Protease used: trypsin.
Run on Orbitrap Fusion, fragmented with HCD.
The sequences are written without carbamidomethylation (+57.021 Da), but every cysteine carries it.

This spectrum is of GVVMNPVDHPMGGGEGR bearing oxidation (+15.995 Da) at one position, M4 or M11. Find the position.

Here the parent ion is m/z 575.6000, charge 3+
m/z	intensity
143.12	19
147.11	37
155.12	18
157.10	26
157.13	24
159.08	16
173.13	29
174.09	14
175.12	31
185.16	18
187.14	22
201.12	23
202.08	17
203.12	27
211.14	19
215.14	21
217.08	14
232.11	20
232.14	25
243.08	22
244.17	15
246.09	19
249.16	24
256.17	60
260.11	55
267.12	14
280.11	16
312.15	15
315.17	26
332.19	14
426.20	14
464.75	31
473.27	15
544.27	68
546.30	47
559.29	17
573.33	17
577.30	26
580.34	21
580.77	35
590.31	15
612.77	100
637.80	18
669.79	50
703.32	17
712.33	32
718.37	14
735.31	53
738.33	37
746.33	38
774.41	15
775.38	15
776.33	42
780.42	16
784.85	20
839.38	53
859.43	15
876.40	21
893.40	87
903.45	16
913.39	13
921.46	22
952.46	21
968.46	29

Supporting ion data: y12 2+ at 612.77, y13 2+ at 669.79 and y9 at 913.39. Fit: M11, not M4. The site is M11: GVVMNPVDHPM[Oxidation]GGGEGR.

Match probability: 99%
Peak identities:
ion	m/z
b2	157.10
y1	175.12
y2	232.14
b3	256.17
int PVD	312.15
int NPVD	426.20
y12-CH4SO 2+	580.77
y12 2+	612.77
y13-CH4SO 2+	637.80
y13 2+	669.79
y14-CH4SO 2+	703.32
y8-CH4SO	712.33
y14 2+	735.31
y8	776.33
y15 2+	784.85
y9	913.39